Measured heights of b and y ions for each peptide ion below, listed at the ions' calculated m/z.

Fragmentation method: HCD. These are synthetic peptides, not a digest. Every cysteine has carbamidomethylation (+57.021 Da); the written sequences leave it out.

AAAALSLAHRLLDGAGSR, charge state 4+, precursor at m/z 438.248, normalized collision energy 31
143.081/3701 = b2
175.119/400 = y1
214.119/1200 = b3
319.172/300 = y3
384.879/300 = y11³⁺
422.574/400 = y12³⁺
447.231/3798 = y5
451.585/1000 = y13³⁺
472.767/700 = y9²⁺
489.279/800 = y14³⁺
512.958/400 = y15³⁺
536.637/300 = y16³⁺
541.297/2199 = y10²⁺
562.258/900 = y6
576.815/4499 = y11²⁺
633.357/2700 = y12²⁺
675.342/300 = y7
676.873/9999 = y13²⁺
733.415/3100 = y14²⁺
768.934/1500 = y15²⁺
788.426/400 = y8
804.452/200 = y16²⁺

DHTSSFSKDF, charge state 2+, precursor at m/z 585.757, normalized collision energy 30
166.086/600 = y1
253.093/9999 = b2
281.113/1700 = y2
354.141/2400 = b3
409.208/1000 = y3
441.173/700 = b4
445.704/700 = b8²⁺
496.240/1000 = y4
503.217/4599 = b9²⁺
528.243/1200 = y9²⁺
643.309/400 = y5
675.273/600 = b6
730.341/300 = y6
762.305/1100 = b7
817.373/1600 = y7
890.400/500 = b8
918.420/3000 = y8

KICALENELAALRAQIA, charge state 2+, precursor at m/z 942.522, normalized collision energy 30
402.217/2857 = b3
473.254/2857 = b4
558.336/9999 = y5
586.338/4285 = b5
671.420/4285 = y6
715.381/4285 = b6
741.909/2857 = b13²⁺
742.457/9999 = y7
777.427/1428 = b14²⁺
813.494/8571 = y8
829.424/2857 = b7
841.456/8571 = b15²⁺
897.998/9999 = b16²⁺
926.578/9999 = y9
958.466/2857 = b8
1055.621/4285 = y10
1071.550/1428 = b9
1142.587/1428 = b10
1169.664/8571 = y11
1213.625/2857 = b11
1298.706/8571 = y12
1411.790/4285 = y13

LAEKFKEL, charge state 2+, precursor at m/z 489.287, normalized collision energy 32
132.102/3701 = y1
185.128/7900 = b2
261.145/500 = y2
314.171/1100 = b3
332.705/700 = y5²⁺
389.239/3798 = y3
397.226/1700 = y6²⁺
423.740/3601 = b7²⁺
432.745/2900 = y7²⁺
442.266/800 = b4
536.308/3701 = y4
589.334/3000 = b5
664.403/5800 = y5
717.429/1400 = b6
793.445/9999 = y6
846.472/1400 = b7
864.483/1999 = y7

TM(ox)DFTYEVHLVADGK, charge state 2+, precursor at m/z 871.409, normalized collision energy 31
147.113/1800 = y1
204.134/8700 = y2
249.090/6801 = b2
319.161/9198 = y3
364.117/9999 = b3
390.198/9501 = y4
489.267/6098 = y5
511.186/1800 = b4
570.737/500 = b9²⁺
602.351/3999 = y6
612.233/800 = b5
616.320/300 = y11²⁺
627.279/400 = b10²⁺
689.854/900 = y12²⁺
739.410/6801 = y7
747.367/1400 = y13²⁺
775.297/500 = b6
820.885/500 = y14²⁺
838.478/4499 = y8
904.339/700 = b7
967.521/4499 = y9
1003.408/600 = b8
1130.584/7402 = y10
1140.467/2300 = b9
1231.632/6801 = y11
1253.551/2400 = b10
1352.619/1999 = b11
1378.700/2199 = y12
1423.656/1600 = b12
1493.727/5800 = y13
1538.683/1000 = b13

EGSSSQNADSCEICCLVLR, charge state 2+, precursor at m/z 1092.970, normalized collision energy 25
175.119/3110 = y1
288.203/5331 = y2
387.271/3554 = y3
500.355/2221 = y4
576.226/666 = b6
660.386/2444 = y5
690.269/666 = b7
761.306/1333 = b8
820.417/9999 = y6
869.389/2221 = y14²⁺
876.333/2444 = b9
912.906/2666 = y15²⁺
933.501/3332 = y7
956.422/889 = y16²⁺
999.938/1999 = y17²⁺
1062.543/2888 = y8
1222.574/3332 = y9
1252.438/1333 = b12
1309.606/6220 = y10
1365.522/1555 = b13
1424.633/9555 = y11
1495.670/6000 = y12
1525.553/444 = b14
1609.713/4665 = y13
1737.772/1111 = y14
1798.668/444 = b16

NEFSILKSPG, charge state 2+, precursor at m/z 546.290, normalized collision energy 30
173.092/8398 = y2
244.093/9999 = b2
260.124/3798 = y3
388.219/3798 = y4
391.161/5000 = b3
424.747/300 = y8²⁺
478.193/1100 = b4
501.303/3999 = y5
591.277/300 = b5
614.387/1500 = y6
701.419/4099 = y7
704.361/700 = b6
848.488/4499 = y8
919.488/2300 = b8

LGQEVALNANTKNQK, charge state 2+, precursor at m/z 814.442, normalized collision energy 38
147.113/1100 = y1
171.113/2900 = b2
275.171/1100 = y2
299.171/9999 = b3
389.214/5297 = y3
428.214/5097 = b4
517.309/3401 = y4
527.282/800 = b5
598.320/800 = b6
618.357/3200 = y5
711.404/300 = b7
732.400/2400 = y6
803.437/2900 = y7
917.480/4399 = y8
1030.564/3601 = y9
1101.601/5600 = y10
1200.670/1899 = y11
1329.712/800 = y12